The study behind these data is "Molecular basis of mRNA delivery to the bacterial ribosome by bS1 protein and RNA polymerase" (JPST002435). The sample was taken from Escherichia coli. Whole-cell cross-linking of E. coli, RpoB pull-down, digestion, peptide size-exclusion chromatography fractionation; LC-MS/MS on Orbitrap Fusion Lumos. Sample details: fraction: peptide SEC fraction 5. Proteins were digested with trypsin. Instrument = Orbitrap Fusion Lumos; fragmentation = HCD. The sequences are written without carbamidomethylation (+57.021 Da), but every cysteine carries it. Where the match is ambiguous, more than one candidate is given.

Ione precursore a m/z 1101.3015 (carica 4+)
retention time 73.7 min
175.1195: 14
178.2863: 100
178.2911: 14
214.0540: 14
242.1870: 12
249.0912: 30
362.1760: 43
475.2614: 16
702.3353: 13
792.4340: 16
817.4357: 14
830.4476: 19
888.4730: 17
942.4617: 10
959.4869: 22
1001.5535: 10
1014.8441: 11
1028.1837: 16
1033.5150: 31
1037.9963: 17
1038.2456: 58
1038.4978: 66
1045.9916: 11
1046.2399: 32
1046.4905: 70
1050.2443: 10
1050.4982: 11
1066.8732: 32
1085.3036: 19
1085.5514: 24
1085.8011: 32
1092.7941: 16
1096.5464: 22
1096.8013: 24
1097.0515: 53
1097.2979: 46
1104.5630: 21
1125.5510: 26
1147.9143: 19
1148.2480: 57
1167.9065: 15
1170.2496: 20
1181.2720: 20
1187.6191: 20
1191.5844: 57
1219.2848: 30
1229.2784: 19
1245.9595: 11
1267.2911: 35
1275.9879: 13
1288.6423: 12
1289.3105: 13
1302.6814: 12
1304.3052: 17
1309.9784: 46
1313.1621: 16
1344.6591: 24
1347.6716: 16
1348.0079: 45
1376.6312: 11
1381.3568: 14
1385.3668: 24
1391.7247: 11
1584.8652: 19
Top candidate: TM[+15.9949]LLQNIAQSIAYNHPDCVLM[+15.9949]VLLIDERPEEVTEMQR
Reliability: high
Chemical formula: C188H309N51O62S4
Precursor error: +6.6 ppm
Share of listed intensity explained: 39%
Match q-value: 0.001
Protein: Transcription termination factor Rho (rho, P0AG32)
Species: Escherichia coli
Measured neutral mass: 4401.177 Da
Order taken from the database: T1-M2, Q9-N14, P16-D26, E27-Q36
Ion assignments: y1 +R at 175.1195; y11 2+ at 702.3353; y22 2+ at 1344.6591; y23 3+ +H at 942.4617; y29 3+ at 1167.9065; y30 3+ +A at 1191.5844; y31 3+ +I at 1229.2784; y32 3+ +N at 1267.2911; y33 3+ +Q at 1309.9784; y34 3+ +L at 1347.6716; y35 3+ +L at 1385.3668; b2 +TM[+15.9949] at 249.0912; b3 +L at 362.1760; b4 +L at 475.2614; b7 +QNI at 830.4476; parent-CH4SO 4+ at 1085.3036; parent-H2O 4+ at 1096.8013; parent-NH3 4+ at 1097.0515; parent-CH4SO 4+ 13C at 1085.5514; parent-CH4SO 4+ 13C2 at 1085.8011; parent-NH3 4+ 13C at 1097.2979; y34 3+ 13C at 1348.0079